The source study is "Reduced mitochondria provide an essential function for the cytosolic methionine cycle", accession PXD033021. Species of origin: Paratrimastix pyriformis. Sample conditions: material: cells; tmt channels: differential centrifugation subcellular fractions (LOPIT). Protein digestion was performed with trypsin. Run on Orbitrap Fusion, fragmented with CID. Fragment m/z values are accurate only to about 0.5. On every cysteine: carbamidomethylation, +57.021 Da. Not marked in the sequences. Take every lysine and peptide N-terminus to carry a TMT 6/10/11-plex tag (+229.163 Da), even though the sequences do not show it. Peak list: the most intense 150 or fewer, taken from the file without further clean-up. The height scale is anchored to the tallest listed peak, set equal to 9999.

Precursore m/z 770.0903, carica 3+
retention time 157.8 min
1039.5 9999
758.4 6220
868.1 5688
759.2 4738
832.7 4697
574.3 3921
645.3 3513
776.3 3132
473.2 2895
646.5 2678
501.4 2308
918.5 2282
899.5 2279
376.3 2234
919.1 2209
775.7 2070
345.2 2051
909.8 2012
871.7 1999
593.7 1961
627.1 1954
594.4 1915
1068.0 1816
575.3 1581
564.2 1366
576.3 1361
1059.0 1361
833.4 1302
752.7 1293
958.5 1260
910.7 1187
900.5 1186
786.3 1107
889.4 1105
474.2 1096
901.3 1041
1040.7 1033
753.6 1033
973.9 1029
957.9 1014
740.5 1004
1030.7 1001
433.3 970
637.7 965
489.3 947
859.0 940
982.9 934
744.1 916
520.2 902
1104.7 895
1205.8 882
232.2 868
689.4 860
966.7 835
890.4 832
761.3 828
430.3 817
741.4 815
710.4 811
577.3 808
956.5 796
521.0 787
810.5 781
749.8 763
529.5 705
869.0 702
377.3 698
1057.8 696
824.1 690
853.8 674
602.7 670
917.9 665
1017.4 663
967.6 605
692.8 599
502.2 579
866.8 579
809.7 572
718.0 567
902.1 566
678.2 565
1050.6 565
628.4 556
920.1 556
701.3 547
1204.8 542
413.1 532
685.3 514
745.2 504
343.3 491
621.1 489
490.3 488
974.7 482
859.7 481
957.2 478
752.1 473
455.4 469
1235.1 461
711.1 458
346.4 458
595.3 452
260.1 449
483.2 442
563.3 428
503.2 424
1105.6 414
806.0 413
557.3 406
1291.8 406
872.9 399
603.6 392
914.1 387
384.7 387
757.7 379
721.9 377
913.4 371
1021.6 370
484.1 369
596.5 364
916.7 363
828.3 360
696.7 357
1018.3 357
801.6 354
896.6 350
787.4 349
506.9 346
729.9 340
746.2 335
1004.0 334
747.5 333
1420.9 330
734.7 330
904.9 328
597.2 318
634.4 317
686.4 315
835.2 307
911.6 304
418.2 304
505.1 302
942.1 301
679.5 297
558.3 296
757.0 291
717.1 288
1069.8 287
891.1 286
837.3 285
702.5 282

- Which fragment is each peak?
  - 1039.5: b18++
- 758.4: y7
- 868.1: b15++
- 832.7: b14++
- 574.3: y5
- 645.3: y6
- 776.3: b13++
- 473.2: y4
- 501.4: b3
- 918.5: b16++
- 899.5: b7
- 345.2: y3
- 575.3: y5 13C
- 900.5: b7 13C
- 786.3: b6
- 889.4: y8
- 474.2: y4 13C
- 740.5: y7-H2O
- 859.0: b15-H2O++
- 1104.7: y10
- 232.2: y2
- 430.3: b2
- 710.4: b12++
- 956.5: b8
- 502.2: b3 13C
- 628.4: y6-NH3
- 685.3: b5
- 343.3: b1
- 1105.6: y10 13C
- 557.3: y5-NH3
- 1291.8: b11
- 787.4: b6 13C

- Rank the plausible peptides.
  LSAPSTLGTFSQMLATQLGR
Match confidence: 0.99

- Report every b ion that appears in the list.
  b1, b2, b3, b5, b6, b7, b8, b11, b12, b13, b14, b15, b16 and b18.